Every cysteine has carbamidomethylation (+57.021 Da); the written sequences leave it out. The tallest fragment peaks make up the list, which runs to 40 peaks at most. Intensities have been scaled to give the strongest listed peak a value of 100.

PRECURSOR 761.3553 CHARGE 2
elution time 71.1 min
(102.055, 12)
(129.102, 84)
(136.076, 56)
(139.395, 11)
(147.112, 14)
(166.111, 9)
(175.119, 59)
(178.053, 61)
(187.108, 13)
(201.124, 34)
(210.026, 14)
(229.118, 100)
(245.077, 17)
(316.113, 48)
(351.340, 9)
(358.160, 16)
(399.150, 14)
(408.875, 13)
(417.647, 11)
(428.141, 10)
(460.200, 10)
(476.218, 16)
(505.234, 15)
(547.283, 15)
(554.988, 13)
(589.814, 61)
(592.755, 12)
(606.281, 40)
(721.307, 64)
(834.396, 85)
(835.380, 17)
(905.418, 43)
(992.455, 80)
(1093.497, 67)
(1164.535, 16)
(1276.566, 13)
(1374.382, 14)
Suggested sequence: LDEATSALDTSNER
How sure: confident, 99%
Close rivals: none close
Modifications: none
Molecular formula: C60H100N18O28
Precursor error: +0.4 ppm
Intensity explained: 60%
Source protein: ATP-binding cassette sub-family B member 6 (ABCB6, Q9NP58)
Location: 750-763
Taxon: Homo sapiens
Stretches of unproven order: L1-D2, S11-E13
Ion assignments: 175.119 -> y1, 505.234 -> y4, 606.281 -> y5, 721.307 -> y6, 834.396 -> y7, 905.418 -> y8, 992.455 -> y9, 1093.497 -> y10, 1164.535 -> y11, 229.118 -> b2, 358.160 -> b3, 1276.566 -> y12-NH3, 201.124 -> a2, 245.077 -> DE internal, 316.113 -> DEA internal, 102.055 -> imm. E

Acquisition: Sample species: Homo sapiens. Fragmentation: HCD.